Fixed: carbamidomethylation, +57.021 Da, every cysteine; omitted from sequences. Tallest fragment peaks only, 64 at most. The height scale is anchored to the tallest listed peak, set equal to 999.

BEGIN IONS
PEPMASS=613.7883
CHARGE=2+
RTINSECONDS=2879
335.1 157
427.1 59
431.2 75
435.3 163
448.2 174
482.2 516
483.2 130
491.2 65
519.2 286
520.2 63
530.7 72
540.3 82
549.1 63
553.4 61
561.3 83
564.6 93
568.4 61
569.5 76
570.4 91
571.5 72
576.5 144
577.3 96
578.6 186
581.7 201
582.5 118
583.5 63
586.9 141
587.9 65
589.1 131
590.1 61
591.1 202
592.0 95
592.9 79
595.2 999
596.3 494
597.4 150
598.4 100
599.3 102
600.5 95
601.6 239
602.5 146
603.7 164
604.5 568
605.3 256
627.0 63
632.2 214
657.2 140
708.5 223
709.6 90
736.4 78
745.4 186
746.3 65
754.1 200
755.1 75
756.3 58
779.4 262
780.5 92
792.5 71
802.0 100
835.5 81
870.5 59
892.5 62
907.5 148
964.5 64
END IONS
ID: none found
Precursor neutral mass: 1225.562 Da

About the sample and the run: Taxonomy: Rattus norvegicus. Sample details: strain: A10 (ATCC CRL-1476); material: aortic vascular smooth muscle cells; medium: high glucose DMEM with 10% fetal bovine serum; treatment: rabbit serum control pull-down; extract: immunoprecipitate eluate. The digestion used trypsin. Mass spectrometer LTQ Orbitrap Elite, fragmentation CID. Low-resolution MS/MS; allow 0.5 m/z on fragment masses.